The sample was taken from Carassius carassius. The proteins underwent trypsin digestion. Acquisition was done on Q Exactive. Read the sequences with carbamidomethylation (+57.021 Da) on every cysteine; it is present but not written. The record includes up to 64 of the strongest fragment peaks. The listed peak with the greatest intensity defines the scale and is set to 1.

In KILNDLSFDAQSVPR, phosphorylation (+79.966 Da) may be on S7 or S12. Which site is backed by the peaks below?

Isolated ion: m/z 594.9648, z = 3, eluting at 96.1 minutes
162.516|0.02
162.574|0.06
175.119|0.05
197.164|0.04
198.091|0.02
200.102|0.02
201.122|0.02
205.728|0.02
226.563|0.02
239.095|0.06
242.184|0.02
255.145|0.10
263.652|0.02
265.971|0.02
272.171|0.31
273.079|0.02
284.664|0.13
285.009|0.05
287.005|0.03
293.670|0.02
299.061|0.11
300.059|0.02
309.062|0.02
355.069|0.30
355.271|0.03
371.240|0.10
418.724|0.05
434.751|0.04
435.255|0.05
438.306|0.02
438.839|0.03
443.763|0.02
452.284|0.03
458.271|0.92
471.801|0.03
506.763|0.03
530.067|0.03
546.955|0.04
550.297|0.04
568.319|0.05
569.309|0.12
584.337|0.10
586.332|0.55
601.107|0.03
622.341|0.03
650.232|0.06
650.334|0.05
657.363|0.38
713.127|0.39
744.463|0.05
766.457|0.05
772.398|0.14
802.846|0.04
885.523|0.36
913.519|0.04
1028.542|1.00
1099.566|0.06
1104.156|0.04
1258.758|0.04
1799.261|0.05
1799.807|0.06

site: S7 | peptide: KILNDLS(+79.97)FDAQSVPR. Evidence: y(4)+ at 458.271, y(5)+ at 586.332 and y(6)+ at 657.363. Fits S7. Does not fit S12.

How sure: confident
Peak assignments: b(9)-H3PO4+ at 1028.54; y(4)+ at 458.27; y(5)+ at 586.33; y(6)+ at 657.36; y(2)+ at 272.17; y(7)+ at 772.40; y(5)-H2O++ at 284.66; y(5)-NH3+ at 569.31; y(2)-NH3+ at 255.15; y(3)+ at 371.24; b(5)+ at 584.34; b(10)-H3PO4+ at 1099.57; y(1)+ at 175.12; y(5)-H2O+ at 568.32; b(7)-H3PO4+ at 766.46; b(8)-H3PO4+ at 913.52; b(10)-H3PO4++ at 550.30; b(4)-NH3+ at 452.28; b(3)+ at 355.27; y(5)++ at 293.67; int AQ at 200.10; b(2)+ at 242.18